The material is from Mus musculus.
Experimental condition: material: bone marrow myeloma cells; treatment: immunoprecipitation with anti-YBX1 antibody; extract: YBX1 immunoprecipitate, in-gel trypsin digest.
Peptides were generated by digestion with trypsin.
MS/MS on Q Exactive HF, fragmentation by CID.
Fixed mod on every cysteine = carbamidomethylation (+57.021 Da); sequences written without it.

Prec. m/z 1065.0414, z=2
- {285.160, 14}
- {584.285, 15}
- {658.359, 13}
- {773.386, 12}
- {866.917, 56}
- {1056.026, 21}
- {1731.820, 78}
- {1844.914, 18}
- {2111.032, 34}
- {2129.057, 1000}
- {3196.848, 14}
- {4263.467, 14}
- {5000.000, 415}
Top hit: LGNLPYDVTEDSIKDFFR
Confidence: 90%
Calculated mass: 2128.0477 Da
Bonds covered: 5 of 17
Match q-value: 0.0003
Protein: Eukaryotic translation initiation factor 4B (Eif4b, Q8BGD9)
Position in protein: 100-117
Order not shown by the fragments: L1-N3, P5-Y6, V8-K14, D15-R18
Fragment assignments:
precursor: 2129.057
y14: 1731.820
precursor-H2O++: 1056.026
y15: 1844.914
y4: 584.285
b3: 285.160
b6: 658.359
b7: 773.386